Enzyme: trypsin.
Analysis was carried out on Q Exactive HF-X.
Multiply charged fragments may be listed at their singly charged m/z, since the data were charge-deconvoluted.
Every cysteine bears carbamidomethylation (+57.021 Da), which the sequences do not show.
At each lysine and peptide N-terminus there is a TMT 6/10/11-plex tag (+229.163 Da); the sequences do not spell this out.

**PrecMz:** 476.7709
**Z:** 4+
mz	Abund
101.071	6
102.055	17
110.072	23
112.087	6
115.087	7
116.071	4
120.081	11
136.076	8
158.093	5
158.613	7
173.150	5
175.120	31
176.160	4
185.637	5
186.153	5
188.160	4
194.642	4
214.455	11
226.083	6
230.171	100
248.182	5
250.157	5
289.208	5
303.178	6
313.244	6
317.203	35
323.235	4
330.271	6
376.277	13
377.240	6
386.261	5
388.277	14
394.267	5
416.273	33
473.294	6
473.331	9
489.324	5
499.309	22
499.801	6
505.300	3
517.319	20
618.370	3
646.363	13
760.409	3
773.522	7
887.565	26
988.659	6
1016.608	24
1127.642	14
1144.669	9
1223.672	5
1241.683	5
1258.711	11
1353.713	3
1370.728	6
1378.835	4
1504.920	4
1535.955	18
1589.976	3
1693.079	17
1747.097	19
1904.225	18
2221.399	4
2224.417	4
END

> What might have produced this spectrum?
SVTENQENKLQR (0.99)

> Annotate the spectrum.
  101.071 imm(Q)
  102.055 imm(E)
  112.087 imm(R-NH3)
  158.093 y1-NH3
  175.120 y1
  230.171 tag ion
  289.208 a1
  303.178 y2
  317.203 b1
  388.277 a2
  416.273 b2
  489.324 a3
  499.309 b3-H2O
  499.801 y6-H2O++
  517.319 b3
  618.370 a4
  646.363 b4
  760.409 b5
  773.522 y4
  887.565 y5
  1016.608 y6
  1127.642 y7-NH3
  1144.669 y7
  1241.683 y8-NH3
  1258.711 y8
  1370.728 y9-NH3

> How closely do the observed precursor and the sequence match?
From the calculated m/z, 476.7705, an error of +0.8 ppm follows.